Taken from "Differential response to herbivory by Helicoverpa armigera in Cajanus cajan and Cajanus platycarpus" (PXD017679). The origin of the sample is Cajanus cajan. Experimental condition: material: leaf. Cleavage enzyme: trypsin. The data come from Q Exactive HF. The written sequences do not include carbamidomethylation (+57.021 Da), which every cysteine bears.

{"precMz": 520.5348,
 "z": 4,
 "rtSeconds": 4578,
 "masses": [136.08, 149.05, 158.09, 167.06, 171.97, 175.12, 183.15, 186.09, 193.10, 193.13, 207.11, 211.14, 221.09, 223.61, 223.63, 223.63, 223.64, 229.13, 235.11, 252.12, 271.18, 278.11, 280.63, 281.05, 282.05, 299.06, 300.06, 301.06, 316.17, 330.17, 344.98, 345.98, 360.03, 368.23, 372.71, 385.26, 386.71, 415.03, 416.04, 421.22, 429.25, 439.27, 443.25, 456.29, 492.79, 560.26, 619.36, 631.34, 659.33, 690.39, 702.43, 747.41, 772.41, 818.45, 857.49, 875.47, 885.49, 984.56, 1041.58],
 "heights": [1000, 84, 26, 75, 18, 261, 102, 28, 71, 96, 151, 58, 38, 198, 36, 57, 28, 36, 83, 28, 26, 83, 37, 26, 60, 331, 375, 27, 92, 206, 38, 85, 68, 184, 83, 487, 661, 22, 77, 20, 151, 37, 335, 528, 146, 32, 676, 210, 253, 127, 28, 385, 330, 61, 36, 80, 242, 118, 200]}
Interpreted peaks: y1 (175.12) | y3 (385.26) | y3 2+ (193.13) | y4 (456.29) | y5 (619.36) | y6 (690.39) | y7 (747.41) | y8 (818.45) | y9 (875.47) | b4 2+ (252.12) | b5 (560.26) | b5 2+ (280.63) | b6 (659.33) | b6 2+ (330.17) | b7 (772.41) | b7 2+ (386.71) | b8 (885.49) | b8 2+ (443.25) | b9 (984.56) | b9 2+ (492.79) | b10 (1041.58) | b12 2+ (631.34) | b12 3+ (421.22) | y1-NH3 (158.09) | y2-NH3 (271.18) | y3-NH3 (368.23) | y4-NH3 (439.27) | a8 (857.49) | internal PI-CO (183.15) | internal GAG (186.09) | internal GY-CO (193.10) | internal AY-CO (207.11) | internal PI (211.14) | internal GY (221.09) | internal AY (235.11) | internal GYG (278.11) | Imm-Y (136.08)
Match: HLDHGVLLVGYGAGAYAPIR [0.99]
Error: +1.9 ppm | Share of listed intensity explained: 79% | Bond coverage: 15 of 19 | Source protein: Cysteine proteinase RD19a (KK1_033661, A0A151RQM7) | Precursor neutral mass: 2078.110 Da | Order not shown by the fragments: H1-H4, P18-I19